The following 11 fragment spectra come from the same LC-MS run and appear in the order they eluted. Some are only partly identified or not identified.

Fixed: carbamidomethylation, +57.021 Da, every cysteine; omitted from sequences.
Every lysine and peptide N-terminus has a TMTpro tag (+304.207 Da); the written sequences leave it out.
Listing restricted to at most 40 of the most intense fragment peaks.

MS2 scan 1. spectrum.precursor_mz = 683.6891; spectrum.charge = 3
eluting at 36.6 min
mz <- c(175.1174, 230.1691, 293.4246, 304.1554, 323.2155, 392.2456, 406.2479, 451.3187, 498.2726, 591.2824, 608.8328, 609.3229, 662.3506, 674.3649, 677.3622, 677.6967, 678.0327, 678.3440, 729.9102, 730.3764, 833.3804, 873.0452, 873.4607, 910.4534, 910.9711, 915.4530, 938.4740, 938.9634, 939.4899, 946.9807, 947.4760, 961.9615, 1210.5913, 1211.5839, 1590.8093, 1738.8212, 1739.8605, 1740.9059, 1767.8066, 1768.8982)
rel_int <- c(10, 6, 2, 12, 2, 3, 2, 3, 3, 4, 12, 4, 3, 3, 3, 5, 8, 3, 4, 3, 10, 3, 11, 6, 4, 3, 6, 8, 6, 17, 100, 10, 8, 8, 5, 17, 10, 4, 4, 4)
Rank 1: SYNKDLESAEER - favoured, 65%
Fragment assignments: 175.1174 (y(1)), 392.2456 (b(1)), 591.2824 (y(5)), 608.8328 (b(5)^2+), 677.6967 (p-H2O^3+), 678.0327 (p-NH3^3+), 729.9102 (b(7)^2+), 873.4607 (b(10)^2+)

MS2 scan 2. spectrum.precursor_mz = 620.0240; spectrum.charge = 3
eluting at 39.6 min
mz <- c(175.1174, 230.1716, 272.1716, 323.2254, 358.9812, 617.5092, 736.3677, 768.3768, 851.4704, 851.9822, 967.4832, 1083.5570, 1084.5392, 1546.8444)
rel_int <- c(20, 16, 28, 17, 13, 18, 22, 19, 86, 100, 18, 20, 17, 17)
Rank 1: no confident match

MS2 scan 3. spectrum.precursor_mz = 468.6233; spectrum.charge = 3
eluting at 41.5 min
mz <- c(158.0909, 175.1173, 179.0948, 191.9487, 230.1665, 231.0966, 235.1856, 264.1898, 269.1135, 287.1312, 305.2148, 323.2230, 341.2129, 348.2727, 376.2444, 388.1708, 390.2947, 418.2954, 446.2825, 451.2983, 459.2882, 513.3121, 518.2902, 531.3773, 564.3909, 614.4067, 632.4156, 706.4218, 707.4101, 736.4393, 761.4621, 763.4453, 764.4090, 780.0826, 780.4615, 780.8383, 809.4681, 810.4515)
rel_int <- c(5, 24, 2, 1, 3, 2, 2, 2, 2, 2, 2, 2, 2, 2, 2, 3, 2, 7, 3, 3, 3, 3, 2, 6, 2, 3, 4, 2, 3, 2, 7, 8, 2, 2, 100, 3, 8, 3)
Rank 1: unknown

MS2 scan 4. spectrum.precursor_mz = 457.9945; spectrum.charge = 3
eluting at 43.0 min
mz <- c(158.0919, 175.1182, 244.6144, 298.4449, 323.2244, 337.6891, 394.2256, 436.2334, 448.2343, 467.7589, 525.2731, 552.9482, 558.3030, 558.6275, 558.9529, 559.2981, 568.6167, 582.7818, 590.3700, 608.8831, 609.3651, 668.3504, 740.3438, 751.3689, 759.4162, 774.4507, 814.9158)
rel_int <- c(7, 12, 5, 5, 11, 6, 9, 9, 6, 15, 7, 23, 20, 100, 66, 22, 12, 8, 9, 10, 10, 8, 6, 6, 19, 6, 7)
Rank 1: not identified

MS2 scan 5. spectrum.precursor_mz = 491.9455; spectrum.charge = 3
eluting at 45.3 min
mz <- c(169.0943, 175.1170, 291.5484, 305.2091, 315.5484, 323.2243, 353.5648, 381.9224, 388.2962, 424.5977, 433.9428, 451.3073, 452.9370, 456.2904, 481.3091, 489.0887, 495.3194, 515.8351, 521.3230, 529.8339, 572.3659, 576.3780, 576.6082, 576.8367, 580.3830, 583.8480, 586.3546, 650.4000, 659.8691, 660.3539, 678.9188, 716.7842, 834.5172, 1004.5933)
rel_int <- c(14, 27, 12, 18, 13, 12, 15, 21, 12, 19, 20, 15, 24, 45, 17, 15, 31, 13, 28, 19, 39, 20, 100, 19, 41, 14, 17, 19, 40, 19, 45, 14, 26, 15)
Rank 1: not identified

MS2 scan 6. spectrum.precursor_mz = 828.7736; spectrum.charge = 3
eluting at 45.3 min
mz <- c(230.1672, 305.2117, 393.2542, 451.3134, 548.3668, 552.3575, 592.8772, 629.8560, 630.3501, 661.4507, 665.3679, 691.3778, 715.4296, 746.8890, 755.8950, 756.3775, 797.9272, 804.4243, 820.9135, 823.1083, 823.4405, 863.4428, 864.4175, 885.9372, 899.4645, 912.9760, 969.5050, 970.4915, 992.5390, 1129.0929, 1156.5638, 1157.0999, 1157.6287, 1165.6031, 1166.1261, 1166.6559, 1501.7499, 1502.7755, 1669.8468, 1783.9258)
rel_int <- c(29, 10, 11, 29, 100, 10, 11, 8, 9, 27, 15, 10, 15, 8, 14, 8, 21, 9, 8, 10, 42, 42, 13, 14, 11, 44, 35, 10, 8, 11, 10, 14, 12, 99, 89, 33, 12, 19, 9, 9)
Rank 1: KDYNEAYNYYTK - probable, 85%
PTMs: only the fixed ones; Precursor mass error: -6.6 ppm; Explained intensity: 13%; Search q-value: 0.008
Fragment assignments: 305.2117 (whole tag), 451.3134 (y(1)), 552.3575 (y(2)), 629.8560 (b(5)^2+), 665.3679 (b(6)^2+), 715.4296 (y(3)), 746.8890 (b(7)^2+), 823.1083 (p-NH3^3+), 992.5390 (y(5))

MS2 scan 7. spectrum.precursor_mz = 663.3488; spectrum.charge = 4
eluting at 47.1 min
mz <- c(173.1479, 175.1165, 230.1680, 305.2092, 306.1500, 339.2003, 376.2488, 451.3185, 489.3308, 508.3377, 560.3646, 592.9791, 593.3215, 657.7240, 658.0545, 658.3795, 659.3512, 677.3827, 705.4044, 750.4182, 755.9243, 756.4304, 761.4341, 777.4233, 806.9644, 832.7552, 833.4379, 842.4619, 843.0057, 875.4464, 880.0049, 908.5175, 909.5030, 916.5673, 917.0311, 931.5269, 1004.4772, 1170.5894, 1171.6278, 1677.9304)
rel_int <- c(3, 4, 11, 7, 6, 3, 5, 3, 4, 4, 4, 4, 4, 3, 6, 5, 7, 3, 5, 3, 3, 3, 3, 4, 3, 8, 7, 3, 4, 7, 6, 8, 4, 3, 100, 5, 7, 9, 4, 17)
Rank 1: unidentified

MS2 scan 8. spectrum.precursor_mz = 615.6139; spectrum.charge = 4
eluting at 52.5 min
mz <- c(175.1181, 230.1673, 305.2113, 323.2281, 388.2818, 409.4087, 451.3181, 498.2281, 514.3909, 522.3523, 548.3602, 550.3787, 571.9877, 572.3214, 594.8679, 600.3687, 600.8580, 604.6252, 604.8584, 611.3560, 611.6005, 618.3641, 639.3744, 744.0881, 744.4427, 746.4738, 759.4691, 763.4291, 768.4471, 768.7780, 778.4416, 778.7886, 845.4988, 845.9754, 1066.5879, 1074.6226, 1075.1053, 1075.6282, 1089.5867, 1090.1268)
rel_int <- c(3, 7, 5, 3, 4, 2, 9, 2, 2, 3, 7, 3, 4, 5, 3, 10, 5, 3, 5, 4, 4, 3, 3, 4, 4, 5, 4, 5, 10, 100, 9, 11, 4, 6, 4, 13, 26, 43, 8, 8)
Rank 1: unknown

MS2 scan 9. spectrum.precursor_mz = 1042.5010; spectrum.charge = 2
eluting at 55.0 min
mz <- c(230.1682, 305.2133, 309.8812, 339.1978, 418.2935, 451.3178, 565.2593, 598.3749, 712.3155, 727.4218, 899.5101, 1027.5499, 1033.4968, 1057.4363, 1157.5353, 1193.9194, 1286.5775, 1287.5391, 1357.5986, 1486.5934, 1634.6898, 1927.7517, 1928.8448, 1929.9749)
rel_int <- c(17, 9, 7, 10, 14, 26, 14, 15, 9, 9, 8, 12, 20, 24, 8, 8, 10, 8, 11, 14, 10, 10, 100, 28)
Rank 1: unidentified

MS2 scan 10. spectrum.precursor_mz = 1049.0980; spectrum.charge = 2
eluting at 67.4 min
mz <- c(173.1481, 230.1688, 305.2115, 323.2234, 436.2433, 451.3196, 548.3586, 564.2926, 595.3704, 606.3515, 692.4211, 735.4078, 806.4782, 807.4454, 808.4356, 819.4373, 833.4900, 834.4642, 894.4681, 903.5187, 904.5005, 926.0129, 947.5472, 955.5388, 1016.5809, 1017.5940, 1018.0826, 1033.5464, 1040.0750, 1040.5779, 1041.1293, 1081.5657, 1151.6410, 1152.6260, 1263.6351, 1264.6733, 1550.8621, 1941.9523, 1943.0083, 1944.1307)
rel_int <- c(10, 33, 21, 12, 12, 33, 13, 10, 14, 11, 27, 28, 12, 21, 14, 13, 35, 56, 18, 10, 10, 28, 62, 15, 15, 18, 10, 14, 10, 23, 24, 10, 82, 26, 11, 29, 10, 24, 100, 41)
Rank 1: no confident match

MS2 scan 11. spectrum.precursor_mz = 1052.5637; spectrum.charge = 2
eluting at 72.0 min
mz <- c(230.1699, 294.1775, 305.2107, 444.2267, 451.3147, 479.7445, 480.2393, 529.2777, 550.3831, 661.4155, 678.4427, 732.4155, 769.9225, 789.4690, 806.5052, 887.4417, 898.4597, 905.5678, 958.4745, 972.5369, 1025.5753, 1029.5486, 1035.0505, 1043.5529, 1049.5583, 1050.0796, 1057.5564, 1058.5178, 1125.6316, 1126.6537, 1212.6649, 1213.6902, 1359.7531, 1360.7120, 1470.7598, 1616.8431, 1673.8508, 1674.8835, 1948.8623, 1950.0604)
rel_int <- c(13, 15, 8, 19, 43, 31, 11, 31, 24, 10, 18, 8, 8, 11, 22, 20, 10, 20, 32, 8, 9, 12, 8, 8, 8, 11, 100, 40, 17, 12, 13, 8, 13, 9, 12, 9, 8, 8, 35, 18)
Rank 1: no confident match
Seems to contain ions of: THTQDAVPLTLGQEFSGYVQQVK, charge 3, m/z 1052.22; its peaks: 678.4427 (y(3)), 806.5052 (y(4)), 905.5678 (y(5)), 1057.5564 (b(7)), 1359.7531 (y(9))

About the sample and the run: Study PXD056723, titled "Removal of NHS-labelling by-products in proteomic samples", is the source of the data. The study's record names Homo sapiens and Bos taurus. Experimental condition: strain: Expi293; material: cell line tryptic peptides; treatment: Tris quench. Proteins were proteolysed with trypsin. Recorded with HCD fragmentation (instrument: Orbitrap Ascend).